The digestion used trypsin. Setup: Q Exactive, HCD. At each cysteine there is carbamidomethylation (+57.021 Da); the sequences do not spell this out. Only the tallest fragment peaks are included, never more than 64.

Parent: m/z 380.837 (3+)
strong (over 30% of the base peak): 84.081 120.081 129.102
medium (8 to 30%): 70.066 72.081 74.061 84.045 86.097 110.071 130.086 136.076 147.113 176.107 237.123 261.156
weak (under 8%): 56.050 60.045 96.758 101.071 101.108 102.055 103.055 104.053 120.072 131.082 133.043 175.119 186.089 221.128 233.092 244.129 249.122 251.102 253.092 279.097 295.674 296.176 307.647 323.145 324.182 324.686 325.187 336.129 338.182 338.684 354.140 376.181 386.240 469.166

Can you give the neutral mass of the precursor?
By the relation M = (m/z − 1.00728) × 3, M is 1139.489 Da.

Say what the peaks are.
147.113,y1 +K
74.061,y1^2
261.156,y2 +N
131.082,y2^2
376.181,y3 +D
307.647,y5^2 +TH
249.122,b2 +FT
129.102,y1-H2O
130.086,y1-NH3
244.129,y2-NH3
221.128,a2
251.102,internal YD-CO
253.092,internal HD
279.097,internal YD
336.129,internal DTH-H2O
354.140,internal DTH
469.166,internal DTHD
84.081,immonium K-NH3
101.108,immonium K
110.071,immonium H
120.081,immonium F
136.076,immonium Y

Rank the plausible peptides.
FTYDTHDNK 95%